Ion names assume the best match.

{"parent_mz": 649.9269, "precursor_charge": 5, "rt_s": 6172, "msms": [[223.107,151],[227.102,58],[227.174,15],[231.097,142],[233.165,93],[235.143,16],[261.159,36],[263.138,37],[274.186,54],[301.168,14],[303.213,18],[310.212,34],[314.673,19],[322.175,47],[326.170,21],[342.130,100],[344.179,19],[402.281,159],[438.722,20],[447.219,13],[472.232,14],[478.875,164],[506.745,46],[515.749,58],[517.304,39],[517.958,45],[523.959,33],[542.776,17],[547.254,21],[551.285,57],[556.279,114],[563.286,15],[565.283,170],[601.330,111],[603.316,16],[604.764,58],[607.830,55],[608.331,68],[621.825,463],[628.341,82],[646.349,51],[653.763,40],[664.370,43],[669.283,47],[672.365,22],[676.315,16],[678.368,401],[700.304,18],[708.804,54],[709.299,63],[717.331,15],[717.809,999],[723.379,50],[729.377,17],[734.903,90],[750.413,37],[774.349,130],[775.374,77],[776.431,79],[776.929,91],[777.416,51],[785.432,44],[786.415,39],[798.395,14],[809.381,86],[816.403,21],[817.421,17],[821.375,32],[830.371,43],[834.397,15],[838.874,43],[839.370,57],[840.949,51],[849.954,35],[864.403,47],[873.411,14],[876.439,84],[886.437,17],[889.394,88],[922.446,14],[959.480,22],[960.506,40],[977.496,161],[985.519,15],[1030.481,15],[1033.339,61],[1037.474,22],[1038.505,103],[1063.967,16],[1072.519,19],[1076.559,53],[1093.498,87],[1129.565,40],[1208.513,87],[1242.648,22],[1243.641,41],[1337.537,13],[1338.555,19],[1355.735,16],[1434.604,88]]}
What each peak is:
m/z 303.21: y2 +RK
m/z 402.28: y3 +V
m/z 517.30: y4 +D
m/z 646.35: y5 +E
m/z 876.44: y7 +TE
m/z 438.72: y7++
m/z 1093.50: y9 +GC[+57.0215]
m/z 547.25: y9++
m/z 1208.51: y10 +D
m/z 604.76: y10++
m/z 1337.54: y11 +E
m/z 669.28: y11++
m/z 1434.60: y12 +P
m/z 717.81: y12++
m/z 478.88: y12+++
m/z 774.35: y13++ +L
m/z 838.87: y14++ +E
m/z 889.39: y15++ +T
m/z 723.38: b6
m/z 886.44: b7 +Y
m/z 472.23: b8++ +G
m/z 1030.48: b9 +S
m/z 515.75: b9++
m/z 1129.57: b10 +V
m/z 565.28: b10++
m/z 1242.65: b11 +L
m/z 621.83: b11++
m/z 1355.74: b12 +L
m/z 678.37: b12++
m/z 734.90: b13++ +I
m/z 785.43: b14++ +T
m/z 523.96: b14+++
m/z 849.95: b15++ +E
m/z 628.34: y5-H2O
m/z 314.67: y5-H2O++
m/z 708.80: y12-H2O++
m/z 709.30: y12-NH3++
m/z 830.37: y14-NH3++
m/z 506.75: b9-H2O++
m/z 556.28: b10-H2O++
m/z 776.43: b14-H2O++
m/z 776.93: b14-NH3++
m/z 840.95: b15-H2O++
m/z 227.10: internal PE
m/z 227.17: internal LL
m/z 231.10: internal TE
m/z 326.17: internal ITE-H2O
m/z 342.13: internal PED
m/z 344.18: internal ITE
m/z 839.37: y14++ isotope
Top candidate: KEQSLHYGSVLLITELPEDGC[+57.0215]TEEDVRK
Estimated probability: 99%
Elemental formula: C139H225N37O50S
Precursor error: +1.8 ppm
Intensity explained: 69%
Backbone bonds with an ion: 19 of 27
Source protein: Zinc finger protein 638 (ZNF638, Q14966)
Position in protein: 668-695
Observed mass: 3244.598 Da
Residues whose order the peaks leave open: K1-H6, G20-C21, T22-E23, R27-K28

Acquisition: Organism: Homo sapiens. Sample conditions: strain: K562; treatment: none (nuclear proteome); extract: nuclear extract, FASP digest; method: label-free, SAX fractionation; fraction: SAX pH 3. The sample was digested using trypsin. Fragmented by HCD.